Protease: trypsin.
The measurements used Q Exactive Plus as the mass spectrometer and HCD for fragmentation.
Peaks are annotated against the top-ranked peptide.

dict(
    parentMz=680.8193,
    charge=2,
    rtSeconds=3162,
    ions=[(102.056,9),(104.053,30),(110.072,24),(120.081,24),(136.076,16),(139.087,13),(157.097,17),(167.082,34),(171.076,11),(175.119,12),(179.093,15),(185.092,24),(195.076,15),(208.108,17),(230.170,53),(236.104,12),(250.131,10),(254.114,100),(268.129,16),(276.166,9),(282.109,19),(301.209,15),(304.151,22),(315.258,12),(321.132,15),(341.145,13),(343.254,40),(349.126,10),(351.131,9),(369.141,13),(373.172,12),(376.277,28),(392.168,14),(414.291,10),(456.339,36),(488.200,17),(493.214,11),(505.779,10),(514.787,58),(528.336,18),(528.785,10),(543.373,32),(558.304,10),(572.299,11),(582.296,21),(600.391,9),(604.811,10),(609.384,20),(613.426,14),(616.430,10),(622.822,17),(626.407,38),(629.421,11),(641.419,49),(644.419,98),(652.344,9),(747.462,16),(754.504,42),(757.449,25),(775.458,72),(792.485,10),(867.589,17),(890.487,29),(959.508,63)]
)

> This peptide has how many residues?
10 residues long.

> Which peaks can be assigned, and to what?
y3+ 304.151; b1+ 343.254; b2+ 456.339; b3+ 543.373; b4+ 644.419; b5+ 775.458; b6+ 890.487; y1-H2O+ 102.056; y4-H3PO4+ 373.172; y5-H3PO4+ 488.200; b4-H2O+ 626.407; b5-H2O+ 757.449; b7-H3PO4+ 959.508; a1+ 315.258; a5+ 747.462; imm(M) 104.053; intact tag 230.170

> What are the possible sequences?
(+229.16)-ILSTMDS(+79.97)PST - firm

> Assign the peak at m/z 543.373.
m/z 543.373 represents b3+, namely the first 3 residues (ILS), charge 1+.

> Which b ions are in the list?
b1, b2, b3, b4, b5 and b6.

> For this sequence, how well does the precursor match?
Against the calculated m/z of 680.8171, the error is +3.3 ppm.

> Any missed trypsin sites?
There are none.